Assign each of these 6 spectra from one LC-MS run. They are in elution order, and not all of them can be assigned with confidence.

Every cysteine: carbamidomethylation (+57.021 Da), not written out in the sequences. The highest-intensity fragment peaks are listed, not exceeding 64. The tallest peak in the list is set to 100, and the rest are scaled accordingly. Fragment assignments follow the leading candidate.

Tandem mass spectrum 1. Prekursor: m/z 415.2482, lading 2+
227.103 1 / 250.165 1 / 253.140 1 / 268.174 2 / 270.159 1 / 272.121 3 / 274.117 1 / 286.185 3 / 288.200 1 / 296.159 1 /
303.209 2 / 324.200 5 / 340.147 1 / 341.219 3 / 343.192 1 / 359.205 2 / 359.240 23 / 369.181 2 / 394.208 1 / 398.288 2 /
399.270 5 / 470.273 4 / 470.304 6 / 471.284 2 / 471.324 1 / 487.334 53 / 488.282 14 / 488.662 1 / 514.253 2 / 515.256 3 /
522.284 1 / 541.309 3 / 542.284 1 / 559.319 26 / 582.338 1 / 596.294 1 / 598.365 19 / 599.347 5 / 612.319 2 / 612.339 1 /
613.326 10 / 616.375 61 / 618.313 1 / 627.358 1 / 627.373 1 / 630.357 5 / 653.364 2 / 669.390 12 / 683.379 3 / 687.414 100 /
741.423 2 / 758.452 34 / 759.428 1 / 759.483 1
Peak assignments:
| m/z | ion |
|---|---|
| 272.12 | internal AAE |
| 286.19 | y2-17 |
| 303.21 | y2 |
| 398.29 | y3-18 |
| 399.27 | y3-17 |
| 470.27 | internal EALR |
| 470.30 | y4-17 |
| 487.33 | y4 |
| 598.37 | y5-18 |
| 599.35 | y5-17 |
| 616.38 | y5 |
| 683.38 | b7 |
| 687.41 | y6 |
| 741.42 | y7-17 |
| 758.45 | y7 |
Call: AAAEALRK (0.98)
Backbone bonds with an ion: 6 of 7; Source protein: 16S rRNA m(2)G 1207 methyltransferase RsmC (CCNA_01914, A0A0H3C929); Organism: Caulobacter vibrioides

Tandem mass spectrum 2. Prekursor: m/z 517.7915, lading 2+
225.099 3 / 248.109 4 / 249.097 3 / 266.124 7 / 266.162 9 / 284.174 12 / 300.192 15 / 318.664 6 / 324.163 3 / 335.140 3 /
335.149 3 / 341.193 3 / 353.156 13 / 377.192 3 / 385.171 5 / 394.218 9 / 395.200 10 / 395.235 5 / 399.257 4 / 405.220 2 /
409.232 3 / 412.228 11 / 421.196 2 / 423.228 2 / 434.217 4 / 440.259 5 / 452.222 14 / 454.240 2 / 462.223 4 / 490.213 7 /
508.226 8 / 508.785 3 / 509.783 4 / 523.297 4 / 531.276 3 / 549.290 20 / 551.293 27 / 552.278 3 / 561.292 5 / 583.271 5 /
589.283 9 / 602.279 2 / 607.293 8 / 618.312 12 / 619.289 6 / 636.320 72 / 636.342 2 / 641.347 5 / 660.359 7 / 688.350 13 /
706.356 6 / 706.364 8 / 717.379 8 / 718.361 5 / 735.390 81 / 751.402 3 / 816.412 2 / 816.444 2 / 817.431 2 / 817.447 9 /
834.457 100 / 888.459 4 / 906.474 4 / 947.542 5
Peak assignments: no ion series assigned
Call: unidentified

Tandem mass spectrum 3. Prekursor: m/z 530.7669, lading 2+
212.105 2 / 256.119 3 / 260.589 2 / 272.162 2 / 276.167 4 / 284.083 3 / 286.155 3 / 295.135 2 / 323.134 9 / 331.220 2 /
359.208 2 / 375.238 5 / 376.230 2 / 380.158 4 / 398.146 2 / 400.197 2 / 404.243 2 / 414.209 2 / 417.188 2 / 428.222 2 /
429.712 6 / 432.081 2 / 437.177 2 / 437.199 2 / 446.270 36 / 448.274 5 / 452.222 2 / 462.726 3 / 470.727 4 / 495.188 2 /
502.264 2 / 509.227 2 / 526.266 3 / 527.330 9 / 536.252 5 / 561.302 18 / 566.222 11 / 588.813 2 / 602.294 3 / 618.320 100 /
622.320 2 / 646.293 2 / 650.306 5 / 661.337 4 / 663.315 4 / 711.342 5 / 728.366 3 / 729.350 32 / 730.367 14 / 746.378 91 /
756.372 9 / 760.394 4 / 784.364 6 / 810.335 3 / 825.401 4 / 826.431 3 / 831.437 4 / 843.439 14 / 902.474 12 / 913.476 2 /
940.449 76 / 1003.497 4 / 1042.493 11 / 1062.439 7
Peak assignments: no ion series assigned
Call: none found

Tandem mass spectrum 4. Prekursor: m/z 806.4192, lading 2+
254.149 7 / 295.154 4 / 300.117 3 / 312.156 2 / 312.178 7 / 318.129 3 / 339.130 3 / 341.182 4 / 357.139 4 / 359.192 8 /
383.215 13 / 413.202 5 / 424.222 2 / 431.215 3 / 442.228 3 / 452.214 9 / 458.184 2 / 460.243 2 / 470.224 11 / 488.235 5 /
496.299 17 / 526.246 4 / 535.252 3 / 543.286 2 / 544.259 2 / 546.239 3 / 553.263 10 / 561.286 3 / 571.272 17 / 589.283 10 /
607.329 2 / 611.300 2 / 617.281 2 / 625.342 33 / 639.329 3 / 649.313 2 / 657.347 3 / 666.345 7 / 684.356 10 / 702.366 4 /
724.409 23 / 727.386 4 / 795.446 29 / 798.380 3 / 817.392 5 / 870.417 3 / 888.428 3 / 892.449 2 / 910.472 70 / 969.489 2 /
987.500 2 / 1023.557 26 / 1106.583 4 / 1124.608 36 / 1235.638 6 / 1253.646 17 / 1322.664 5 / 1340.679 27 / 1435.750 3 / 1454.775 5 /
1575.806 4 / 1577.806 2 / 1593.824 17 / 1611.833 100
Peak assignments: no ion series assigned
Call: not identified

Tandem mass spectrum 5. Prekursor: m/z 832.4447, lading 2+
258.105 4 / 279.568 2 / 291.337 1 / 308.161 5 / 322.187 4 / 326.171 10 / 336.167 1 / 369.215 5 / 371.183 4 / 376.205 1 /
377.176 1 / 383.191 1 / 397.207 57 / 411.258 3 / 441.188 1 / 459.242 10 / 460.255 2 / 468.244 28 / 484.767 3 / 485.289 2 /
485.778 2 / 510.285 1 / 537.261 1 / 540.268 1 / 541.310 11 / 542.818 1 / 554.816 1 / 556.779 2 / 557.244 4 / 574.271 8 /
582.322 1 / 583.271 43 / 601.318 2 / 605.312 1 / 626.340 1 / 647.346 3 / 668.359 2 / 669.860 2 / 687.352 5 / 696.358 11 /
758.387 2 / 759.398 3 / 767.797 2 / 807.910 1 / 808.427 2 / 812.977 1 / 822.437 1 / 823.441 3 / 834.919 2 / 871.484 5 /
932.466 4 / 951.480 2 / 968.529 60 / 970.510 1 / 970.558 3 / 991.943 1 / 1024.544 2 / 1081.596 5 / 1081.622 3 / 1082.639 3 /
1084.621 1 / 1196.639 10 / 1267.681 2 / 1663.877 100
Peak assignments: no ion series assigned
Call: unidentified

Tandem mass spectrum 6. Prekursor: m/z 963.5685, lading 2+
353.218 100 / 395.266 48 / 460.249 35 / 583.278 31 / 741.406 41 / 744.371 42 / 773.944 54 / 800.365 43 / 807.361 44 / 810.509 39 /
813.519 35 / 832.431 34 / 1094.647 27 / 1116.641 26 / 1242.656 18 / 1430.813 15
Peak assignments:
| m/z | ion |
|---|---|
| 810.51 | b9 |
| 813.52 | y8 |
| 1116.64 | y11 |
| 1430.81 | y15 |
Call: LVIGISGGLDSTQALLVAAK (0.50)

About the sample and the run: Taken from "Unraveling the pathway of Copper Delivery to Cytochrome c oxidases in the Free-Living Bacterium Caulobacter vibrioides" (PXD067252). The sample was prepared from Caulobacter vibrioides NA1000. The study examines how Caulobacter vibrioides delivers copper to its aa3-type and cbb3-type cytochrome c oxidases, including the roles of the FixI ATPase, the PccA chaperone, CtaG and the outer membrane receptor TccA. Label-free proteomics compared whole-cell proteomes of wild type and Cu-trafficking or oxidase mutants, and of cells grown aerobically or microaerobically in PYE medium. The sample: strain: NA1000; material: whole cells. Digest: trypsin. The instrument in this experiment was timsTOF Pro.